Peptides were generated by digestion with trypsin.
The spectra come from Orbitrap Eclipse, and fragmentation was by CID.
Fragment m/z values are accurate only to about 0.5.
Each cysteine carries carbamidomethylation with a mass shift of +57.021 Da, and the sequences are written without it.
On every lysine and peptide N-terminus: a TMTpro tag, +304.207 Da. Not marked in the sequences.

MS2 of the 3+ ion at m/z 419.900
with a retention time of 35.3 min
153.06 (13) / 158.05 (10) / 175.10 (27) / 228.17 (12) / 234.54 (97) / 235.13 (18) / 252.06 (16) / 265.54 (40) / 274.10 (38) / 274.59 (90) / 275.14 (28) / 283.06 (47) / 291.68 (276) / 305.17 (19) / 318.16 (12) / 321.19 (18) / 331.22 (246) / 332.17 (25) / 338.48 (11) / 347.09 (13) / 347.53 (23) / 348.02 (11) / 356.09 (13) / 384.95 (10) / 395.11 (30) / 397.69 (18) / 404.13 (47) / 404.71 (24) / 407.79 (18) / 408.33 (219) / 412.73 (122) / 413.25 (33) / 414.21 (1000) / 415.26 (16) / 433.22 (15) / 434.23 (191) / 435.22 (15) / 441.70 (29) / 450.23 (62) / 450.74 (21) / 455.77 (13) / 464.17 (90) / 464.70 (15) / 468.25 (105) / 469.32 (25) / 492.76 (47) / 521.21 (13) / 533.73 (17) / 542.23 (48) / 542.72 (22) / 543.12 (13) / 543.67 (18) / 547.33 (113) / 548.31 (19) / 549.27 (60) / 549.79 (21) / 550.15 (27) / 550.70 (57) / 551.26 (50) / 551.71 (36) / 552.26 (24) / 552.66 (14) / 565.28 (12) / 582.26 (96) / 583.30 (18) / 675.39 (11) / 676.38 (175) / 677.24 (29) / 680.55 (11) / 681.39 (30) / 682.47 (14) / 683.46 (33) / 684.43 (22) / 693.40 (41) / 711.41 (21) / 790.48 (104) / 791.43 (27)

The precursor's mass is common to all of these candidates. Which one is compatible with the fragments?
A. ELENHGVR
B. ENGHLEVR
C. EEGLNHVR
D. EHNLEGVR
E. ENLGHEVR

Candidate A. b and y ions matched: 17 for A, 8 for B, 7 for C, 8 for D and 8 for E.

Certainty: 0.99
Peak identities:
ion	m/z
y1	175.10
y2	274.10
y3	331.22
y4	468.25
y4(2+)	234.54
y5	582.26
y5(2+)	291.68
y6	711.41
y7(2+)	412.73
b1	434.23
b2	547.33
b3	676.38
b4	790.48
b5(2+)	464.17
b6(2+)	492.76
p-18(3+)	414.21
b1 iso1	435.22
y4 iso1	469.32
b2 iso1	548.31
y5 iso1	583.30
b3 iso1	677.24
b4 iso1	791.43